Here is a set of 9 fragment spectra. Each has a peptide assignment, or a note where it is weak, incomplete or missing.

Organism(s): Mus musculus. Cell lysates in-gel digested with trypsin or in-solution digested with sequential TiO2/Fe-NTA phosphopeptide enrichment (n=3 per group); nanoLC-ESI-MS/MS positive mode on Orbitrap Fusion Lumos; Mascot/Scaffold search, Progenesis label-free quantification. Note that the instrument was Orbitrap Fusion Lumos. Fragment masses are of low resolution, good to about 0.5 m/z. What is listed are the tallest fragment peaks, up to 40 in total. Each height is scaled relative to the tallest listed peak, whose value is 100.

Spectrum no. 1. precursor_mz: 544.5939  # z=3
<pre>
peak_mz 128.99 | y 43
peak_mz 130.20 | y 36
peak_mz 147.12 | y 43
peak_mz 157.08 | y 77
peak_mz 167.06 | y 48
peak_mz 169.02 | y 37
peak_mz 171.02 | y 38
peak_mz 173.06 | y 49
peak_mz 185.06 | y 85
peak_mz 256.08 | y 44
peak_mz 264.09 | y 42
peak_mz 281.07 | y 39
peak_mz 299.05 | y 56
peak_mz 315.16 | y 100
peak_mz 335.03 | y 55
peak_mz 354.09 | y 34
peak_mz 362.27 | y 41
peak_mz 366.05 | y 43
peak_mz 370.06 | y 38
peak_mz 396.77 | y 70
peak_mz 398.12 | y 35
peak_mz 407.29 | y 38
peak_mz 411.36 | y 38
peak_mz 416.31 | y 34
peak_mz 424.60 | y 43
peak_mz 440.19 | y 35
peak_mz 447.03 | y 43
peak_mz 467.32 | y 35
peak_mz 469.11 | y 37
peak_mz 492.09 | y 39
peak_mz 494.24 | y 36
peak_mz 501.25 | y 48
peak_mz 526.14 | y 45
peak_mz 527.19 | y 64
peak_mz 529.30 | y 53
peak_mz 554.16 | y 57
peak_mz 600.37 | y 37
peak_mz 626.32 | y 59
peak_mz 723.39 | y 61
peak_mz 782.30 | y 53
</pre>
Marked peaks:
y1 +K 147.12
y3 +PA 315.16
y4 +T 416.31
y6 +PS 600.37
b2 +SP 185.06
b3 +A 256.08
b5 +PS 440.19
b6 +N 554.16
a2 157.08
Assignment: SPAPSNPTLS(+79.97)PSTPAK (95%)

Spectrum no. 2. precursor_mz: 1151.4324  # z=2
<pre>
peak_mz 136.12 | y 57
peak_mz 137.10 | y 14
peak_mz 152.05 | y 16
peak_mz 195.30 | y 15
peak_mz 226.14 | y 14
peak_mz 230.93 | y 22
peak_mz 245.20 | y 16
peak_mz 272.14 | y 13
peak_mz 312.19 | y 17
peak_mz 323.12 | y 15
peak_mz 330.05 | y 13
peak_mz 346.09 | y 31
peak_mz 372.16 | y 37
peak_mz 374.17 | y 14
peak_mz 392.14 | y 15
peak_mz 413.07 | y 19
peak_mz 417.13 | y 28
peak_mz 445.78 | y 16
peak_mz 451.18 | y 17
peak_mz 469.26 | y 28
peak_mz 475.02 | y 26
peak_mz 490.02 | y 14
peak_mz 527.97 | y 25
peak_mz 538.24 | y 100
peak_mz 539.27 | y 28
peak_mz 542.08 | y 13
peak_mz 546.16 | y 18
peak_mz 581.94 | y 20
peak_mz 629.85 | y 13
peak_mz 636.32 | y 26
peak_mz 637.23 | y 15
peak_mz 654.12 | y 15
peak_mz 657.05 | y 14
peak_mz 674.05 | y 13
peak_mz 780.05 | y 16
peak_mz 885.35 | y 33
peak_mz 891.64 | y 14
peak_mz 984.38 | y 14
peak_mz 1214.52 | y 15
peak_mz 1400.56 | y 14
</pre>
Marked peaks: no ion series assigned
Assignment: unknown

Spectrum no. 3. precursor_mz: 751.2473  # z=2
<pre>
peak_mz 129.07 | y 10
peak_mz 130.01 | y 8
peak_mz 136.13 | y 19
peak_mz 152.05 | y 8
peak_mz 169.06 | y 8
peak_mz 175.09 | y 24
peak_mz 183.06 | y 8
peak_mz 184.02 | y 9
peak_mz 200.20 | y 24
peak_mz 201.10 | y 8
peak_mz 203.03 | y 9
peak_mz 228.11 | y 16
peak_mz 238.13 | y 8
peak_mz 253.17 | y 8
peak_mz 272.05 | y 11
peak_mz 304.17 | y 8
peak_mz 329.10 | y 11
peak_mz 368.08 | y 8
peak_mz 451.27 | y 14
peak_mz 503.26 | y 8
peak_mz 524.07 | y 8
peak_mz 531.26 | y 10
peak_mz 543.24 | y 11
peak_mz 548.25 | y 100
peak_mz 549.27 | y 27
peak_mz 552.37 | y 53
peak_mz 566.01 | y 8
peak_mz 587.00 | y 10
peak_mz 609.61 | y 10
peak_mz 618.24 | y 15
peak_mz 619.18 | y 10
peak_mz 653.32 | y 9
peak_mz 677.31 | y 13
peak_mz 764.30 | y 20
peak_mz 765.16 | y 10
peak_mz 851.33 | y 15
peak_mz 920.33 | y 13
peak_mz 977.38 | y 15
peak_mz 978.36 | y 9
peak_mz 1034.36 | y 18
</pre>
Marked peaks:
y2 +ER 304.17
y3 +F 451.27
y4 +P 548.25
y5 +E 677.31
y6 +S 764.30
y7 +S 851.33
b2 +SD 203.03
y4-17 531.26
y8-98 920.33
y9-98 977.38
y10-98 1034.36
b3-98 272.05
b4-98 329.10
y1 or a2 175.09
y4 13C 549.27
y6 13C 765.16
y9-98 13C 978.36
Assignment: SDS(+79.97)GGS(+79.97)SSEPFER (75%); S(+79.97)DSGGS(+79.97)SSEPFER (15%); SDS(+79.97)GGSS(+79.97)SEPFER (5%)
Same sequence; the site is what is uncertain.

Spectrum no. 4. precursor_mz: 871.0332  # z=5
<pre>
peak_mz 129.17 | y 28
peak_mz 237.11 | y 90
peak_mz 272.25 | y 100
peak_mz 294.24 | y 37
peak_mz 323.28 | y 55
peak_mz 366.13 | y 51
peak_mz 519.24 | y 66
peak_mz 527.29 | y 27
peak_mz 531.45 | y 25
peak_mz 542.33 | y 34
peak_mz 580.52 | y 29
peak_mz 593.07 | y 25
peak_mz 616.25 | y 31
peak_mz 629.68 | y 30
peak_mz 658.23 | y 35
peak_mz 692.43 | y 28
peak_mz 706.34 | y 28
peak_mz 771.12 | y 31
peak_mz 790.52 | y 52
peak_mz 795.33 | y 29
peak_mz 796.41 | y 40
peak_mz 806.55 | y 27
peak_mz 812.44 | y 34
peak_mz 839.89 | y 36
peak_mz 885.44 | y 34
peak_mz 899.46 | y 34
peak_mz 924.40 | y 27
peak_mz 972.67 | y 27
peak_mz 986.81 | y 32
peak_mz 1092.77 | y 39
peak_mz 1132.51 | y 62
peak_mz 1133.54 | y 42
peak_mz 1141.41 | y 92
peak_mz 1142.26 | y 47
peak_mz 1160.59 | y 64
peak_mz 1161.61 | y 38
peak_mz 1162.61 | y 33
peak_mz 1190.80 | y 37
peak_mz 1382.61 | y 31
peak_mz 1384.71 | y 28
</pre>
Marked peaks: no ion series assigned
Assignment: none found

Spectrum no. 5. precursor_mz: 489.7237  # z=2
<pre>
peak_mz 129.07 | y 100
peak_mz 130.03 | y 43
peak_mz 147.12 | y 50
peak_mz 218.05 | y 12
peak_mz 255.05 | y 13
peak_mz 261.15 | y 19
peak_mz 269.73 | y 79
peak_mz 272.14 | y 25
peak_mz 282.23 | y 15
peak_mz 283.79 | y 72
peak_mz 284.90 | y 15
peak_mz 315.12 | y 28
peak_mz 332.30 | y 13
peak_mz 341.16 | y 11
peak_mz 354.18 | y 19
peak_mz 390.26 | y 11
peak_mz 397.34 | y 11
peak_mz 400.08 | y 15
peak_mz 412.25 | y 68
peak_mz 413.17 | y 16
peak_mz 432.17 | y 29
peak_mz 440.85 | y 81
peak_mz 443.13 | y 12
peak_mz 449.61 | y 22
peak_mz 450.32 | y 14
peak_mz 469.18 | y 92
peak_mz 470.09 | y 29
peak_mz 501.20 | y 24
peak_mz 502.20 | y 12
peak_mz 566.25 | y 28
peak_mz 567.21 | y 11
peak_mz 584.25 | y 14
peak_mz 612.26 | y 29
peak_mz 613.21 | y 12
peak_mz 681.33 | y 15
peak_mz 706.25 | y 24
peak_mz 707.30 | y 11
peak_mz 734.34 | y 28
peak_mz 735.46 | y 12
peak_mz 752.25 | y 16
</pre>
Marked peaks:
y1 +K 147.12
y2 +A 218.05
y3 +P 315.12
y4 +P 412.25
y6 +QS(+79.97) 707.30
y6(2+) 354.18
y7(2+) +R 432.17
b2 +DR 272.14
b3 +Q 400.08
y1-18 129.07
b2-17 255.05
b4-98 469.18
b5-98 566.25
b5-98(2+) 283.79
b6-98(2+) 332.30
b7-98 734.34
precursor-98(2+) 440.85
y4 13C 413.17
b4-98 13C 470.09
b7-98 13C 735.46
Assignment: DRQS(+79.97)PPAK (99%)

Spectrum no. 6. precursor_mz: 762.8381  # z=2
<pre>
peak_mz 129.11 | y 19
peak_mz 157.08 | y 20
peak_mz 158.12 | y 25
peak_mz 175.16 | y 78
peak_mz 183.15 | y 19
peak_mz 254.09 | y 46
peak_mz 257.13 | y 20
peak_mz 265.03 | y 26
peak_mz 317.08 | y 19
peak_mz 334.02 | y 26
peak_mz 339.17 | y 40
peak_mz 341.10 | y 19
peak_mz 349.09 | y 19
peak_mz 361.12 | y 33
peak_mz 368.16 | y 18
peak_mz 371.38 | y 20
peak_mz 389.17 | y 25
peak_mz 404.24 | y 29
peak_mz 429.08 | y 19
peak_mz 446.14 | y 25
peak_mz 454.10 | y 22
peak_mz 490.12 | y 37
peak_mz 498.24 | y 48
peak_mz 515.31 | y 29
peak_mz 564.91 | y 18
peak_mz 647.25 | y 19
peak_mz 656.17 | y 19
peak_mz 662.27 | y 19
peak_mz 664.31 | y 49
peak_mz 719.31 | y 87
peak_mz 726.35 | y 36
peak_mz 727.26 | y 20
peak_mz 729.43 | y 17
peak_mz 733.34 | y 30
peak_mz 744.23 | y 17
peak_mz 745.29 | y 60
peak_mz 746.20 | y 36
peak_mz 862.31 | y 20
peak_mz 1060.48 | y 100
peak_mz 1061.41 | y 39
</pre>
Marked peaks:
y1 +R 175.16
y3 +QT 404.24
y5 +QD 647.25
y8 +GGT 862.31
y10 +PT 1060.48
b2 +S(+79.97)P 265.03
y1-18 157.08
y1-17 158.12
b3-98 254.09
b3-18 334.02
y10 13C 1061.41
Assignment: S(+79.97)PSLPTGGTQDQTR (95%)

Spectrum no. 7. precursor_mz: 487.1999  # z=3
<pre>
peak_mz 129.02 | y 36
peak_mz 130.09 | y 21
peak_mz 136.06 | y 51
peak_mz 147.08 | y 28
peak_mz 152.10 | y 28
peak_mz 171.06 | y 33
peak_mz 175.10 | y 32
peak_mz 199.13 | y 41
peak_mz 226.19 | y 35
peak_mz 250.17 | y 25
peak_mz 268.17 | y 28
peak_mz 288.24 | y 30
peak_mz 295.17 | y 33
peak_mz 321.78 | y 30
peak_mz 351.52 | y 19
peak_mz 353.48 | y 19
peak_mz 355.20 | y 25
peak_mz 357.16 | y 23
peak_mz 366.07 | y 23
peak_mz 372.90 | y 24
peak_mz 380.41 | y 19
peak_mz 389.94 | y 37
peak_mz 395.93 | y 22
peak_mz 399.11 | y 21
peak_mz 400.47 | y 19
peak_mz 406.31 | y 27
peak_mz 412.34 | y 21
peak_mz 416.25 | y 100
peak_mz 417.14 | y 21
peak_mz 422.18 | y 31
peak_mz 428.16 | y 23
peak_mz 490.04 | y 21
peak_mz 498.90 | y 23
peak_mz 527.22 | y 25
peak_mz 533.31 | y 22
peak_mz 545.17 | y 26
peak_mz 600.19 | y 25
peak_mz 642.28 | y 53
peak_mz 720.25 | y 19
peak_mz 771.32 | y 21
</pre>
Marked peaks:
y1 +R 175.10
y2 +L 288.24
y3 +Q 416.25
y4 +E 545.17
y5 +P 642.28
y5(2+) 321.78
y6 +E 771.32
y8(2+) +PK 498.90
y4-18 527.22
y9-98(2+) 533.31
b2-98 199.13
b3-98 366.07
b6-98 720.25
y3 13C 417.14
Assignment: S(+79.97)ES(+79.97)PKEPEQLR (99%)

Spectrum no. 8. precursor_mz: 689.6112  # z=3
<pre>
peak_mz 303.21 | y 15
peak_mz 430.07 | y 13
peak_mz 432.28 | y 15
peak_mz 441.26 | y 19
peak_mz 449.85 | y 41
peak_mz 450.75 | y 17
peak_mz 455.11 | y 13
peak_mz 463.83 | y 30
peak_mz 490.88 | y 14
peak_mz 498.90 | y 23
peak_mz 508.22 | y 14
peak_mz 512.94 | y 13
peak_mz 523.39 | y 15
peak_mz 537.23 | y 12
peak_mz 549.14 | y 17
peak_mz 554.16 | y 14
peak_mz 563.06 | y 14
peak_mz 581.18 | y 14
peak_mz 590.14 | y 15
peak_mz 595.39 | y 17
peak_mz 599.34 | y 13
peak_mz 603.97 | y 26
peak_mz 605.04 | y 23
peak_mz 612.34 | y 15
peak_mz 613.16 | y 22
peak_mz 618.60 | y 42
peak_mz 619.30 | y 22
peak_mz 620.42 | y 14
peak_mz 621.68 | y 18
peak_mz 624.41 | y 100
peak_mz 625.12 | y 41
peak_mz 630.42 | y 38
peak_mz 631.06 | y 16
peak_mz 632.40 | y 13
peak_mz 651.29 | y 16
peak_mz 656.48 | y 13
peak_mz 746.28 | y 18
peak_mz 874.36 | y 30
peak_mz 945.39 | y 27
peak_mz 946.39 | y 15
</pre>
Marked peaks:
y2 +QR 303.21
y3 +E 432.28
y5 +AE 632.40
y6 +N 746.28
y7 +Q 874.36
y8 +A 945.39
b9-98(2+) 512.94
b11-98(2+) 612.34
y8 13C 946.39
Assignment: RSVS(+79.97)HGS(+79.97)NHAQNAEEQR (50%); RS(+79.97)VSHGS(+79.97)NHAQNAEEQR (30%); RS(+79.97)VS(+79.97)HGSNHAQNAEEQR (15%)
Same sequence; the site is what is uncertain.

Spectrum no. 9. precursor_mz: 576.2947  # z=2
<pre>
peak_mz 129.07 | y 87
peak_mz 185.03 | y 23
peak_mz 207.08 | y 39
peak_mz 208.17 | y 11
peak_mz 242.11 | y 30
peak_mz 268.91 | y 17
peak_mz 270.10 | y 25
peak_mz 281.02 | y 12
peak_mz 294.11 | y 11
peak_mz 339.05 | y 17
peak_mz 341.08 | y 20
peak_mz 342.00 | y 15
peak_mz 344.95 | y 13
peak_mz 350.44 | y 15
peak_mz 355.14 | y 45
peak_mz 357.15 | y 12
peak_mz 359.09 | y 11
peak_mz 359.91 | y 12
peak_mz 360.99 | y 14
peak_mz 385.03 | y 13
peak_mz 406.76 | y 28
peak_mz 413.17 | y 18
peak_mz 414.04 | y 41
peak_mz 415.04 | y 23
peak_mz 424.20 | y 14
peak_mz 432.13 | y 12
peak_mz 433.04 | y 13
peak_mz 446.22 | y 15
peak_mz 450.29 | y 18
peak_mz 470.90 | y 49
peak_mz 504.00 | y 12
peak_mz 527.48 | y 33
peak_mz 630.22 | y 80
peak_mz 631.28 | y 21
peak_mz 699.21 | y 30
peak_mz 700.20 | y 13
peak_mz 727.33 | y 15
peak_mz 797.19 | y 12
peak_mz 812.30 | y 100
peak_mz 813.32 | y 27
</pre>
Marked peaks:
y4 446.22
y6 +PS 630.22
y7 +S(+79.97) 797.19
b2 +LK 242.11
b3 +L 355.14
y7-98 699.21
y8-98 812.30
y8-98(2+) 406.76
y9-98(2+) 470.90
b4-98 424.20
precursor-98(2+) 527.48
y6 13C 631.28
y7-98 13C 700.20
y8-98 13C 813.32
Assignment: LKLS(+79.97)PSPSSR (98%)